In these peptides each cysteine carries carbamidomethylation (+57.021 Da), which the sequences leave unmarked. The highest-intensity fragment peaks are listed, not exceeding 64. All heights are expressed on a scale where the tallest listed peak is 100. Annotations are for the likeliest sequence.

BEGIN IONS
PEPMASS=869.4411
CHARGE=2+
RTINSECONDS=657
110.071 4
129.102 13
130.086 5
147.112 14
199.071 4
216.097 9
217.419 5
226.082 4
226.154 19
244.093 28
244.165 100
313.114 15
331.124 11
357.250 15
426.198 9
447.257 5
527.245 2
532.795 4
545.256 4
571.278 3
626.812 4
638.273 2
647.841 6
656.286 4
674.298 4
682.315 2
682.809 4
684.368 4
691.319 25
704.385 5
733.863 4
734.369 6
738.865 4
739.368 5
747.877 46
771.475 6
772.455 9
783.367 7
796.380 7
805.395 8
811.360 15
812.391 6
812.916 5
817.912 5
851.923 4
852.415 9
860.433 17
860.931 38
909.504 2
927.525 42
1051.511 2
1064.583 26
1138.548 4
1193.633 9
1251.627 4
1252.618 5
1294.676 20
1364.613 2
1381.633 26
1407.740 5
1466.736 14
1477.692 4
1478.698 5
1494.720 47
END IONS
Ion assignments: y1 +K = 147.112; y2 +P = 244.165; y3 +L = 357.250; y8 = 927.525; y9 +H = 1064.583; y9²⁺ = 532.795; y10 +E = 1193.633; y11 +T = 1294.676; y11²⁺ = 647.841; y12²⁺ +L = 704.385; b2 +NE = 244.093; b3 +S = 331.124; b5 +LT = 545.256; b6 +E = 674.298; b7 +H = 811.360; b12 = 1381.633; b12²⁺ = 691.319; b13 +L = 1494.720; b14²⁺ +P = 796.380; y1-H2O = 129.102; y1-NH3 = 130.086; y2-H2O = 226.154; y8-H2O = 909.504; b2-H2O = 226.082; b3-H2O = 313.114; b4-H2O = 426.198; b5-H2O = 527.245; b6-H2O = 656.286; b12-NH3 = 1364.613; b12-H2O²⁺ = 682.315; b12-NH3²⁺ = 682.809; b13-NH3 = 1477.692; b13-H2O²⁺ = 738.865; a2 = 216.097; a7 = 783.367; precursor-H2O²⁺ = 860.433; precursor-NH3²⁺ = 860.931; internal PRSTE = 571.278; internal PRSTEL = 684.368; immonium H = 110.071; b13-H2O²⁺ M+1 = 739.368; b13-NH3 M+1 = 1478.698
Proposed peptides:
  NESLTEHPRSTELPK (almost certain)
Modifications: none
Chemical formula: C73H120N22O27
Monoisotopic mass: 1736.8693 Da
Error: -1.0 ppm
Matched intensity: 79%
From protein: Protein SCAF11 (SCAF11, Q99590)
Order taken from the database: N1-E2, P8-E12

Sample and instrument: Sample: Homo sapiens. Recorded for this sample: method: Q Exactive, LC-MS/MS. Digestion: trypsin. The method of fragmentation was HCD.